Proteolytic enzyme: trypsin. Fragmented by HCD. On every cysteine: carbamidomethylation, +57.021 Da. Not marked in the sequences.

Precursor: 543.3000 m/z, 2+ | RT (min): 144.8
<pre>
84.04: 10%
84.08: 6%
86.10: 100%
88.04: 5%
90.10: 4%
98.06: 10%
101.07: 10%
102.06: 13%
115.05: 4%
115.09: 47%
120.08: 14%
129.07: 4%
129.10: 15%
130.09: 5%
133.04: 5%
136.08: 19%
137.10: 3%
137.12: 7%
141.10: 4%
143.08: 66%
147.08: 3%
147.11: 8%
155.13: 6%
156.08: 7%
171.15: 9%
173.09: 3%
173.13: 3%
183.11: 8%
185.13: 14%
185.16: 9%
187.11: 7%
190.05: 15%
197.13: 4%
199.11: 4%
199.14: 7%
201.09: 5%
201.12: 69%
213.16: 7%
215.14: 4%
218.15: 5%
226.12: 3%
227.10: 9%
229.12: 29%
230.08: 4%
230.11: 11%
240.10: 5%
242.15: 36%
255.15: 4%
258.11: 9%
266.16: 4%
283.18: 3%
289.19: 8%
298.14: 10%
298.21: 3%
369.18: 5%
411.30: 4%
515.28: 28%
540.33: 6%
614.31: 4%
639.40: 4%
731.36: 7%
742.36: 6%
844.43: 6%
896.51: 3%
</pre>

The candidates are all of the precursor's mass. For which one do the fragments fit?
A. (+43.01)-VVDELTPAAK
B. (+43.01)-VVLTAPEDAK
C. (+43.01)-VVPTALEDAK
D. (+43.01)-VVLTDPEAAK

Option D.

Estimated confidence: highly likely
Assignments: L/I immonium at 86.10, y2-NH3 at 201.12, b1 at 143.08, a1 at 115.09, b2 at 242.15, y5 at 515.28, y1-H2O at 129.10, E immonium at 102.06, internal PEA at 298.14, E-H2O immonium at 84.04, internal PE at 227.10, internal VL-CO at 185.16, y1 at 147.11, y3 at 289.19, internal VL at 213.16, y7 at 731.36, K-NH3 immonium at 84.08, y8 at 844.43, internal PEAA at 369.18, internal EA at 201.09, y2 at 218.15, D immonium at 88.04, y1-NH3 at 130.09, internal LT-H2O at 197.13, internal LT at 215.14, internal PE-CO at 199.11, internal EA-CO at 173.09